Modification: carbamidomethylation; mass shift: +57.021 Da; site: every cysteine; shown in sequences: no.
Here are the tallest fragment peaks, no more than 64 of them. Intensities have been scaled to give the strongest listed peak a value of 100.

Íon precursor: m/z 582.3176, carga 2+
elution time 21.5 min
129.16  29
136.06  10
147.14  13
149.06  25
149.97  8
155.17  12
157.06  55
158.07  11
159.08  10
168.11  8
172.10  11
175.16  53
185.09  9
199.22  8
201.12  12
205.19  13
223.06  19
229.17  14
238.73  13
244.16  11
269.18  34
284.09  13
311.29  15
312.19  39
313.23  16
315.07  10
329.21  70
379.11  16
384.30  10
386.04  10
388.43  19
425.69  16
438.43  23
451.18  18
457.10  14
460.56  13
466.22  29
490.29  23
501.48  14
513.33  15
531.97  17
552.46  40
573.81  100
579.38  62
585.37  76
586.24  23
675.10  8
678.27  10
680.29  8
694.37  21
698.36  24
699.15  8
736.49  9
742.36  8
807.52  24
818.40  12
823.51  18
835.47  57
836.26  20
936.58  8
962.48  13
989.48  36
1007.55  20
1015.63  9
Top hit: ALREDIHPGR (99%)
Calculated mass: 1162.6207 Da; Error: -0.0 ppm; Explained intensity: 53%; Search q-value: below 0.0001; Protein match: NAD(P)H dehydrogenase (Quinone) (MSMEI_0277, I7FCX0); Taxon: Mycolicibacterium smegmatis; Measured neutral mass: 1162.621 Da; Order not shown by the fragments: A1-L2, P8-G9
Matched peaks: [(573.81, "prec-H2O 2+"), (585.37, "b5"), (329.21, "y3"), (579.38, "y5"), (835.47, "b7"), (157.06, "a2"), (175.16, "y1"), (312.19, "y3-NH3"), (989.48, "b9"), (466.22, "y4"), (698.36, "b6"), (586.24, "b5 isotope"), (490.29, "y8 2+"), (694.37, "y6"), (823.51, "y7"), (311.29, "y3-H2O"), (962.48, "y8-NH3"), (818.40, "b7-NH3"), (185.09, "b2"), (680.29, "b6-H2O")]

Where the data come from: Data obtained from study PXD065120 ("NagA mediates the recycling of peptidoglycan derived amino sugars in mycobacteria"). In terms of species, the sample is from Mycolicibacterium smegmatis. The sample: material: whole cells; medium: Middlebrook 7H9; time: mid-exponential phase (OD600 0.8); genotype: nagA deletion mutant. The proteins underwent trypsin digestion. Tandem mass spectra were obtained on Orbitrap Fusion. MS2 resolution: low (0.5 m/z tolerance).